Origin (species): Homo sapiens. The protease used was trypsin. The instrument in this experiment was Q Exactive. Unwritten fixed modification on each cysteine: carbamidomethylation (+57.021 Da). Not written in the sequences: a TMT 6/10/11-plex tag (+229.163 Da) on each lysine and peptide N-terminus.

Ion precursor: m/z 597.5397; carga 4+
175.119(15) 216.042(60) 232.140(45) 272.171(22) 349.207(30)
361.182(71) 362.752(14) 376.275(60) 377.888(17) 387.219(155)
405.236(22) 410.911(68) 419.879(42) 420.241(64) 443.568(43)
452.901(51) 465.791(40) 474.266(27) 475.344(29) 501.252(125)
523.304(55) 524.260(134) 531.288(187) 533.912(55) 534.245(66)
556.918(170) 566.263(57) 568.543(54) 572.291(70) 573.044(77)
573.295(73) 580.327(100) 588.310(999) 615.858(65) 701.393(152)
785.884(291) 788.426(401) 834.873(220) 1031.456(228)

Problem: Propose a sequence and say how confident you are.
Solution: HKS[Phospho]HDNVY[Phospho]SLGGLEGR
Probability: 98%

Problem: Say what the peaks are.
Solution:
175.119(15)[y1] 216.042(60)[Y(ph) immonium] 232.140(45)[y2] 272.171(22)[unknown] 349.207(30)[unknown]
361.182(71)[y3] 362.752(14)[b2++] 376.275(60)[unknown] 377.888(17)[unknown] 387.219(155)[unknown]
405.236(22)[unknown] 410.911(68)[unknown] 419.879(42)[b6+++] 420.241(64)[unknown] 443.568(43)[unknown]
452.901(51)[b7+++] 465.791(40)[b4-H3PO4++] 474.266(27)[y4] 475.344(29)[unknown] 501.252(125)[unknown]
523.304(55)[b5-H3PO4++] 524.260(134)[unknown] 531.288(187)[y5] 533.912(55)[b8+++] 534.245(66)[b8+++ 13C]
556.918(170)[unknown] 566.263(57)[unknown] 568.543(54)[unknown] 572.291(70)[b5++] 573.044(77)[p-H3PO4++++]
573.295(73)[p-H3PO4++++ 13C] 580.327(100)[b6-H3PO4++] 588.310(999)[y6] 615.858(65)[unknown] 701.393(152)[y7]
785.884(291)[unknown] 788.426(401)[y8] 834.873(220)[b9-H2O++] 1031.456(228)[y9]

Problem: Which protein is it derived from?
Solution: Pleckstrin homology-like domain family B member 2 (PHLDB2, Q86SQ0), residues 155 to 170.

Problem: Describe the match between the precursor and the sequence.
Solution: The m/z calculates to 597.5382, so the error is +2.5 ppm.